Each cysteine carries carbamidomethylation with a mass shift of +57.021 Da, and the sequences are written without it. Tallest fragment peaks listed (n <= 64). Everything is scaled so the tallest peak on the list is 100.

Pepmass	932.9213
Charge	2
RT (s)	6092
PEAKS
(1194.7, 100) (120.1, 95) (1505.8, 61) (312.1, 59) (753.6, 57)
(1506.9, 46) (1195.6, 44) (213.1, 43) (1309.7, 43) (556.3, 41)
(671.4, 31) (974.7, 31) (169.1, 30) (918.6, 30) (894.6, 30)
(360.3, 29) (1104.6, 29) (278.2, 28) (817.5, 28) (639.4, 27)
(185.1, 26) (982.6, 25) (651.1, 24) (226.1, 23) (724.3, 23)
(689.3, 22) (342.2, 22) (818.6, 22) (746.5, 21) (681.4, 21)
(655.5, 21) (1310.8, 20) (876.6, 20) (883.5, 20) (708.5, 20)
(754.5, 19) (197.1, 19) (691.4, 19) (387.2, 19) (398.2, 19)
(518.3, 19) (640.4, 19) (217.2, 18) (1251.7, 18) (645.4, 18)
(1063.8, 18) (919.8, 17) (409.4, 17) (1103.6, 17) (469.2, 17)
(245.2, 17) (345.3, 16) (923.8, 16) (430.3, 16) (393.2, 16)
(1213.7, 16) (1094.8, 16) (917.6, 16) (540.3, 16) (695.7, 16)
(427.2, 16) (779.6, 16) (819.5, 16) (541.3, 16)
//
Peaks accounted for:
ion	m/z
y10+	1194.7
imm. F	120.1
y13+	1505.8
y13++	753.6
y13+ iso1	1506.9
y10+ iso1	1195.6
b2+	213.1
y11+	1309.7
b5+	556.3
b6+	671.4
b3+	360.3
y2+	278.2
y5+	639.4
a2+	185.1
y8+ or b9+	982.6
b3-H2O+	342.2
y11++	655.5
y11+ iso1	1310.8
y7+ or b8+	883.5
y6+	754.5
y3+	393.2
y4+	540.3
Putative peptide: DPFPVDPDVEDVFDMK
Chance of being right: 99%
Mods: none
Monoisotopic mass: 1863.8237 Da
Explained intensity: 49%
Bond coverage: 9 of 15
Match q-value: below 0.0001
Species: Toxoplasma gondii
Precursor neutral mass: 1863.828 Da
Stretches of unproven order: D1-P2, P4-V5, P7-E10, M15-K16

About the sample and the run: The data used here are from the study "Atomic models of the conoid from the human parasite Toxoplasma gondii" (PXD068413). Organism of origin: Toxoplasma gondii. Proteins were proteolysed with trypsin. Instrument of acquisition: Orbitrap Eclipse. Fragment masses are of low resolution, good to about 0.5 m/z.